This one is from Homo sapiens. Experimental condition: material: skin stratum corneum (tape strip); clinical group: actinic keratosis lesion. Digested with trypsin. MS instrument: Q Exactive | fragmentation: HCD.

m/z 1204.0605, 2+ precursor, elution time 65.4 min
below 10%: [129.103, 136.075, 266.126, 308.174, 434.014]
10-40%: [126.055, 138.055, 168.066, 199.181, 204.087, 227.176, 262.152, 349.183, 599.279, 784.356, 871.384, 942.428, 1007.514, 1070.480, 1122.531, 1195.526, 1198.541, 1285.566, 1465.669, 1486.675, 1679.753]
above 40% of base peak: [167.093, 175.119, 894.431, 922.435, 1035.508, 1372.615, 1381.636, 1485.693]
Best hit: LLEGEDAH[Carbamidomethyl]LSSQQASGQSYSSR
Chance of being right: 0.80
Measured neutral mass: 2406.106 Da
Identified fragments: 175.12 [y1] | 262.15 [y2] | 349.18 [y3] | 599.28 [y5] | 784.36 [y7] | 871.38 [y8] | 942.43 [y9] | 1070.48 [y10] | 1198.54 [y11] | 1285.57 [y12] | 1372.62 [y13] | 1485.69 [y14] | 1679.75 [y15] | 227.18 [b2] | 922.44 [b8] | 1035.51 [b9] | 1122.53 [b10] | 1465.67 [b13] | 199.18 [a2] | 894.43 [a8] | 1007.51 [a9] | 1195.53 [precursor-NH3++] | 266.13 [int AH[Carbamidomethyl]] | 308.17 [int H[Carbamidomethyl]L] | 136.08 [Imm-Y]